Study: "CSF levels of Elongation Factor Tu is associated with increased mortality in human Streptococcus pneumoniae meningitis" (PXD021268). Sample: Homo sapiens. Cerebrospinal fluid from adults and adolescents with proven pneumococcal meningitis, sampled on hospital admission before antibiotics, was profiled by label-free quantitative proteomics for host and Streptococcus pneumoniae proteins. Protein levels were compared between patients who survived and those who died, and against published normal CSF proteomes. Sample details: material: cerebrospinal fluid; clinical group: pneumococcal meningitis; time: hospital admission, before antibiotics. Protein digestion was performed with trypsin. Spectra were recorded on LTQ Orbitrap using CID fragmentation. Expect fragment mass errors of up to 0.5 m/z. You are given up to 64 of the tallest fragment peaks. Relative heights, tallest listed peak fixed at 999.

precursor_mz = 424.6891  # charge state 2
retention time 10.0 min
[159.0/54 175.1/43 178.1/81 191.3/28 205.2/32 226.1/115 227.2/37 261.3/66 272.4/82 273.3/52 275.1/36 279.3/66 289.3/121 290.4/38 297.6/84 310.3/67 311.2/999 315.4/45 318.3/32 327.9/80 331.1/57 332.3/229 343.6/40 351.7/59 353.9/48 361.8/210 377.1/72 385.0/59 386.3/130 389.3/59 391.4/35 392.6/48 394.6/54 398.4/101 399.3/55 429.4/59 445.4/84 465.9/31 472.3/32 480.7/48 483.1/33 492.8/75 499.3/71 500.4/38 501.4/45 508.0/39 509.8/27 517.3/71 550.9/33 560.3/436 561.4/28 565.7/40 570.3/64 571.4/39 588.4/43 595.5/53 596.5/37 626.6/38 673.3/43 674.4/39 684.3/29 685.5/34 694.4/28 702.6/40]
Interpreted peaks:
| m/z | ion |
|---|---|
| 560.3 | y5 |
| 332.3 | y3 |
| 386.3 | b3-H2O |
| 289.3 | b2 |
| 445.4 | y4 |
| 517.3 | b4 |
| 499.3 | b4-H2O |
| 570.3 | b5-H2O |
| 588.4 | b5 |
| 685.5 | b6-NH3 |
| 561.4 | y5 isotope |
Best hit: C[+57.0215]QDIANK
Confidence: 0.98
Mods: carbamidomethylation on C1
Calculated mass: 847.3858 Da
Precursor error: -26.1 ppm
Explained intensity: 26%
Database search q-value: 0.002
Protein's organism: Homo sapiens
Neutral mass: 847.364 Da
Peptide ends: one end was not made by the enzyme
Stretches of unproven order: C1-Q2, N6-K7